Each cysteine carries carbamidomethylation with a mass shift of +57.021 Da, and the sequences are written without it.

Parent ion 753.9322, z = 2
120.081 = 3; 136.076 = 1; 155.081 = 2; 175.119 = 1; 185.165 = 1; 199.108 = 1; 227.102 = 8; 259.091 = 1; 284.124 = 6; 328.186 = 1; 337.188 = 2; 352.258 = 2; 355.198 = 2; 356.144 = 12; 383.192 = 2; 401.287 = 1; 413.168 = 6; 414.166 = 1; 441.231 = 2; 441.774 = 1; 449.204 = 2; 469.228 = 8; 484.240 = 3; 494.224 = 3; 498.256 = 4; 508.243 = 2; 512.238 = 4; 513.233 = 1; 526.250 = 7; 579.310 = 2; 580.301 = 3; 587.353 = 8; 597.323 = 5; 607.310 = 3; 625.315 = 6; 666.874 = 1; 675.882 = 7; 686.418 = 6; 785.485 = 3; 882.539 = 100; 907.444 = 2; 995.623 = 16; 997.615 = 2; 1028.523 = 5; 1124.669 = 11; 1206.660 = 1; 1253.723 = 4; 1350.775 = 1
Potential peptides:
1) VGPEELPVVGQ(deam)LLR - high
Modifications: deamidation on Q11
Monoisotopic mass: 1505.8453 Da
Intensity explained: 84%
Neutral mass: 1505.850 Da
Order not fixed by the main ion series: V1-G2, G10-Q11
Peak labels: [(155.081, "GP internal"), (175.119, "y(1)+"), (199.108, "PE-CO internal"), (227.102, "PE internal"), (259.091, "EE internal"), (284.124, "GPE internal"), (355.198, "a(4)+"), (356.144, "PEE internal"), (383.192, "b(4)+"), (401.287, "y(3)+"), (413.168, "GPEE internal"), (441.774, "y(8)++"), (469.228, "PEEL internal"), (484.240, "a(5)+"), (494.224, "b(5)-H2O+"), (512.238, "b(5)+"), (587.353, "y(5)+"), (597.323, "a(6)+"), (607.310, "b(6)-H2O+"), (625.315, "b(6)+"), (666.874, "y(12)-H2O++"), (675.882, "y(12)++"), (686.418, "y(6)+"), (785.485, "y(7)+"), (882.539, "y(8)+"), (995.623, "y(9)+"), (1124.669, "y(10)+"), (1253.723, "y(11)+"), (1350.775, "y(12)+")]

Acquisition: The sample comes from Homo sapiens. Recorded for this sample: run type: fraction series; strain: HEK293; material: cells; fraction: 08. Enzyme used for proteolysis: trypsin. Fragmentation technique: HCD.